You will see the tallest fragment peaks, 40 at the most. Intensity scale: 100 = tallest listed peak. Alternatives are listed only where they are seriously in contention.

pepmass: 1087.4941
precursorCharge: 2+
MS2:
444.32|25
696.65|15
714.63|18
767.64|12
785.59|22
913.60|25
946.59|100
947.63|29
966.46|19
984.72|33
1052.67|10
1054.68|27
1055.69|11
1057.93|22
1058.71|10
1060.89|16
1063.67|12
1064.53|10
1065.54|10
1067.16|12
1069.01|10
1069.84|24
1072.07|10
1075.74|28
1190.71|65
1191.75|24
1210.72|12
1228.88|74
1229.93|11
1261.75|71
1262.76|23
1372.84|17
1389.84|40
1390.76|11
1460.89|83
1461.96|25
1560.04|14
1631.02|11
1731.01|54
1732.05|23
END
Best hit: ALETEAVAQADEPM[+15.9949]EEPAEK [probable]
Precursor error: +0.2 ppm | Intensity explained: 81% | Cleavages seen: 9 of 19 | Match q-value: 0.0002 | Protein match: Uncharacterized protein (SELMODRAFT_443333, D8S0I6) | Position in protein: 1880-1899 | Observed mass: 2172.974 Da
Peaks accounted for: y8 at 946.59, y13 at 1460.89, b12 at 1228.88, y11 at 1261.75, y10 at 1190.71, b16 at 1731.01, y12 at 1389.84, b10 at 984.72, y8 M+1 at 947.63, y9 at 1075.74, b9 at 913.60, y4 at 444.32, y13 M+1 at 1461.96, y10 M+1 at 1191.75, b16 M+1 at 1732.05, y11 M+1 at 1262.76, b8 at 785.59, b7 at 714.63, y12-NH3 at 1372.84, b7-H2O at 696.65, y14 at 1560.04, b12-H2O at 1210.72, b8-H2O at 767.64, y12 M+1 at 1390.76, b12 M+1 at 1229.93, y15 at 1631.02

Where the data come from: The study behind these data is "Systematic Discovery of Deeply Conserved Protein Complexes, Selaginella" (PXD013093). The sample material stems from Selaginella moellendorffii. Recorded for this sample: run type: fraction series; material: green tissue; extract: native protein extract, size exclusion chromatography; fraction: SEC fraction 04. Digest: trypsin. The experiment used Orbitrap Fusion Lumos as its mass spectrometer. Fragments were measured at unit resolution, so match them within 0.5 m/z.